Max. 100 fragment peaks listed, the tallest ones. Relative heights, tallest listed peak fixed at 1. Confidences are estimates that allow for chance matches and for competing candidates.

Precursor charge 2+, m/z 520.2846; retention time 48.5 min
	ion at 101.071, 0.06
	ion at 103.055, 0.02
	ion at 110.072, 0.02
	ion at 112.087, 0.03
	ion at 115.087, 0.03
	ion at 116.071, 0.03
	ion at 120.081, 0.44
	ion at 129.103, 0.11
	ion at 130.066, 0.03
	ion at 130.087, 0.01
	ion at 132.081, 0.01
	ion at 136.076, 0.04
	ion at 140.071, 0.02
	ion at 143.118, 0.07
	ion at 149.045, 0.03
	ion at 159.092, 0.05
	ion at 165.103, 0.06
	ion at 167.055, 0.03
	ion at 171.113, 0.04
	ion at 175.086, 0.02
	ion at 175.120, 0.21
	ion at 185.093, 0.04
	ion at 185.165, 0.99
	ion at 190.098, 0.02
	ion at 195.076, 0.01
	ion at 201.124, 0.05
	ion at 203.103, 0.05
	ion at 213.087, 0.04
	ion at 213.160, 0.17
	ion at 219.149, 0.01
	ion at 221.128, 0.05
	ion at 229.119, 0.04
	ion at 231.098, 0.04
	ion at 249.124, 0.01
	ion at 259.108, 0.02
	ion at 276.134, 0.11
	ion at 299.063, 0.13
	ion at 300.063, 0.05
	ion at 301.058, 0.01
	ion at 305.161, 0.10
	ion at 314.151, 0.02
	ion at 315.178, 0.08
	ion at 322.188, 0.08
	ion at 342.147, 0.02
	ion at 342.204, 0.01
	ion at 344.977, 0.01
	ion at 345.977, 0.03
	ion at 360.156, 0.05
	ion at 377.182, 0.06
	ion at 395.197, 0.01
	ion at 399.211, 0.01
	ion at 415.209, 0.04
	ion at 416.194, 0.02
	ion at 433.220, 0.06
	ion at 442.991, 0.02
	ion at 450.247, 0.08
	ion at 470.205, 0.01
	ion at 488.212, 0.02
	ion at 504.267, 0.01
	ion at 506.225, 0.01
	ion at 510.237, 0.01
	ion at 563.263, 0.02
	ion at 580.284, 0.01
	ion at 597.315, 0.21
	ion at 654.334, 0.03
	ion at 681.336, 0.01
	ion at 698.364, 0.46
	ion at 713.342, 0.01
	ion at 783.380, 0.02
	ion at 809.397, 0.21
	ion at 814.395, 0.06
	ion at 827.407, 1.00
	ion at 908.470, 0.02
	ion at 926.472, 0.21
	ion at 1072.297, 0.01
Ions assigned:
- 175.120: y1
- 322.188: y2
- 450.247: y3
- 597.315: y4
- 698.364: y5
- 827.407: y6
- 926.472: y7
- 213.160: b2
- 342.204: b3
- 305.161: y2-NH3
- 433.220: y3-NH3
- 580.284: y4-NH3
- 681.336: y5-NH3
- 809.397: y6-H2O
- 908.470: y7-H2O
- 185.165: a2
- 201.124: int. VE-CO
- 203.103: int. ET-CO
- 213.087: int. ET-H2O
- 221.128: int. TF-CO
- 229.119: int. VE
- 231.098: int. ET
- 249.124: int. TF
- 276.134: int. FQ
- 377.182: int. TFQ
- 506.225: int. ETFQ
- 101.071: immonium Q
- 112.087: immonium R-NH3
- 120.081: immonium F
Match: LVETFQFR
Estimated probability: 0.99
Chemical formula: C49H74N12O13; Calculated monoisotopic mass: 1038.5498 Da; Measured neutral mass: 1038.555 Da

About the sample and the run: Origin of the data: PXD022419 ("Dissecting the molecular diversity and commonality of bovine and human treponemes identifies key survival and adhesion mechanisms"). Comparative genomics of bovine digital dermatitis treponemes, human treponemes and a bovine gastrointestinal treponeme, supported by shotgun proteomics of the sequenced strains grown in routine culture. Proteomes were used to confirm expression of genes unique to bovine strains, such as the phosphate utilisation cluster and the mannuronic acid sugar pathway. Experimental condition: material: cell pellet. The digest was prepared with trypsin. Spectra from Q Exactive.